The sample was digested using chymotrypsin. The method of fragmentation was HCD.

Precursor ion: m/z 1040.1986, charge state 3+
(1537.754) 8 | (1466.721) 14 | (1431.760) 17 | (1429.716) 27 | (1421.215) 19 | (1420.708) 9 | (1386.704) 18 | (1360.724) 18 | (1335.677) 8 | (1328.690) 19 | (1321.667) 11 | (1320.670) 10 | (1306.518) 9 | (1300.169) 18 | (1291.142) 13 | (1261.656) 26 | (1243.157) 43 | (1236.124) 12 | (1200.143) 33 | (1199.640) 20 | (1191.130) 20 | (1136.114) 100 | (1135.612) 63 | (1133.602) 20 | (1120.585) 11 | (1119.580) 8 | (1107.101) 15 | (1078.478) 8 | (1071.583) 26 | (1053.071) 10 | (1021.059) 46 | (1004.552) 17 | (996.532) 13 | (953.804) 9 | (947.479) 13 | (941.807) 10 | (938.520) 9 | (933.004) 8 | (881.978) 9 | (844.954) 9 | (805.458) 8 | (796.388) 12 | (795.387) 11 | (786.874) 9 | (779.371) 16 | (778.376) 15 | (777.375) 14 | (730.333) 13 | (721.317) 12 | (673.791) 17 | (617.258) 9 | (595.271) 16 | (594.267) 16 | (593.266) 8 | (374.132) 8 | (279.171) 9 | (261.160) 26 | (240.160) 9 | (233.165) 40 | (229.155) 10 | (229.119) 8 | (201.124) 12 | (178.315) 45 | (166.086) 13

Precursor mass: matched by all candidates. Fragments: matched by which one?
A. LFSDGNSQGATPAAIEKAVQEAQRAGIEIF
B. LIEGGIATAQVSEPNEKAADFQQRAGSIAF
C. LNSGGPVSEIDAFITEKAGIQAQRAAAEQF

Which one? A, LFSDGNSQGATPAAIEKAVQEAQRAGIEIF.

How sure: 99%
Peak labels: {"y1+": 166.09, "a2+": 233.17, "b2+": 261.16, "y2+": 279.17, "SDGN internal": 374.13, "b6-NH3+": 617.26, "b7+": 721.32, "y7+": 805.46, "y15++": 844.95, "y9+": 1004.55, "y19++": 1021.06, "y20++": 1071.58, "b11+": 1078.48, "y21++": 1107.10, "y10+": 1133.60, "y22++": 1135.61, "y22++ M+1": 1136.11, "y23-NH3++": 1191.13, "y23++": 1199.64, "y23++ M+1": 1200.14, "y24++": 1243.16, "y11+": 1261.66, "b26-NH3++": 1291.14, "y25++": 1300.17, "y26++": 1328.69, "y12+": 1360.72, "b28++": 1420.71, "y28-NH3++": 1421.22, "y28++": 1429.72, "y13+": 1431.76}